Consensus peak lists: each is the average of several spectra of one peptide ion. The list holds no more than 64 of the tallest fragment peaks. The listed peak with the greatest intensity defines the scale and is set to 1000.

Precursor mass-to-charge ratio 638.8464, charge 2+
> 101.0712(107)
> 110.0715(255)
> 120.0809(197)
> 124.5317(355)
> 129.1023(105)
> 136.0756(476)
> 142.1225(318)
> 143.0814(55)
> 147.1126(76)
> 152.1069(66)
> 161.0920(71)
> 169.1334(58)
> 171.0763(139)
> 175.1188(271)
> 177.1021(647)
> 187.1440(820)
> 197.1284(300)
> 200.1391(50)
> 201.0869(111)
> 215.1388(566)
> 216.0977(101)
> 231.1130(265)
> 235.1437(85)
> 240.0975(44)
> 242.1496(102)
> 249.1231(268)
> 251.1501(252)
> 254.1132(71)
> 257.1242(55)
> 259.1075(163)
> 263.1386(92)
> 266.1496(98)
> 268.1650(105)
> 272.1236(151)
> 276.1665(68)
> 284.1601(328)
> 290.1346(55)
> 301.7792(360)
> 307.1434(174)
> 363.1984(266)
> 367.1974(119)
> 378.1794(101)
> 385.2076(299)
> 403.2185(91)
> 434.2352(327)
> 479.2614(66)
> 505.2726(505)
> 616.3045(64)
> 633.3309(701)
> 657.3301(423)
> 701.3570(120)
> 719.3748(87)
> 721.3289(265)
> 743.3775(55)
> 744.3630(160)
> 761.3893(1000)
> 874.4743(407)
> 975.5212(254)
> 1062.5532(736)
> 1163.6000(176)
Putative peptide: ITSTLQQAASTR (almost certain, 99%)
Mods: none
Chemical formula: C52H93N17O20
Monoisotopic mass: 1275.6783 Da
Intensity explained: 57%
Source protein: DNA topoisomerase 1 (topA, P06612)
Protein's organism: Escherichia coli
Labelled peaks: 101.07 imm. Q; 143.08 int(AA); 175.12 y1; 187.14 a2; 197.13 b2-H2O; 215.14 b2; 242.15 int(LQ); 257.12 int(QQ); 272.12 int(TST-H2O); 276.17 y2; 284.16 b3-H2O; 290.13 int(TST); 363.20 y3; 385.21 b4-H2O; 403.22 b4; 434.24 y4; 479.26 y9-H2O++; 505.27 y5; 616.30 y6-NH3; 633.33 y6; 743.38 y7-H2O; 744.36 y7-NH3; 761.39 y7; 874.47 y8; 975.52 y9; 1062.55 y10; 1163.60 y11

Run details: Sample organism: Escherichia coli. Fragmentation used: HCD.